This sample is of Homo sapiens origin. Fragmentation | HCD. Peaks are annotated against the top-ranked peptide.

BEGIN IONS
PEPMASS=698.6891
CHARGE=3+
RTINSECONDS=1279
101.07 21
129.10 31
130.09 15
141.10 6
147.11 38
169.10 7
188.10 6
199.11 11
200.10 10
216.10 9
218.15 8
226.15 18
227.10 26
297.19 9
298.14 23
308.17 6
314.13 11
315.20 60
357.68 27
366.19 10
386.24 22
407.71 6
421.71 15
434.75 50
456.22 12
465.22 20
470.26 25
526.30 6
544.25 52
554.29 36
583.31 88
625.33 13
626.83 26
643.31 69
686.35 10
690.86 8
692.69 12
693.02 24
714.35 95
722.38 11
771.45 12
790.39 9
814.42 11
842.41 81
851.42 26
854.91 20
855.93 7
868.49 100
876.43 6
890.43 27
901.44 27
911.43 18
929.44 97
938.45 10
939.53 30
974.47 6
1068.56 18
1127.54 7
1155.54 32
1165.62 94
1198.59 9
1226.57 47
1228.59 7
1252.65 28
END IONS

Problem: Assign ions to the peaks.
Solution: 868.49 y8, 929.44 b9, 714.35 b7, 1165.62 y11, 583.31 y11(2+), 842.41 b8, 643.31 b6, 315.20 y3, 544.25 b5, 434.75 y8(2+), 1226.57 b12, 147.11 y1, 554.29 internal-PKQEA, 1155.54 b11, 129.10 y1-H2O, 1252.65 y12, 890.43 b17(2+), 357.68 b7(2+), 901.44 a9, 227.10 internal-PE, 626.83 y12(2+), 470.26 y9(2+), 693.02 precursor-NH3(3+), 298.14 internal-PEA, 386.24 y4, 101.07 imm Q, 465.22 b9(2+), 854.91 b16(2+), 911.43 b9-H2O, 226.15 internal-PK, 1068.56 y10, 130.09 y1-NH3, 421.71 b8(2+), 625.33 y6-H2O, 456.22 b9-H2O(2+), 692.69 precursor-H2O(3+), 814.42 a8, 199.11 internal-PE-CO, 314.13 internal-SPE, 686.35 a7, 200.10 internal-AQ, 790.39 b15(2+), 216.10 internal-NT, 297.19 y3-H2O, 218.15 y2, 690.86 y13(2+), 1127.54 a11, 169.10 internal-AP, 974.47 b19(2+), 188.10 internal-NT-CO, 141.10 internal-AP-CO

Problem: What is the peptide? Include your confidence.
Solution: GRNTDVAQSPEAPKQEAPAK
ID confidence: 99%
Not ruled out: n/a

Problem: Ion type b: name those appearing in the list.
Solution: b5, b6, b7, b8, b9, b11, b12, b15, b16, b17 and b19.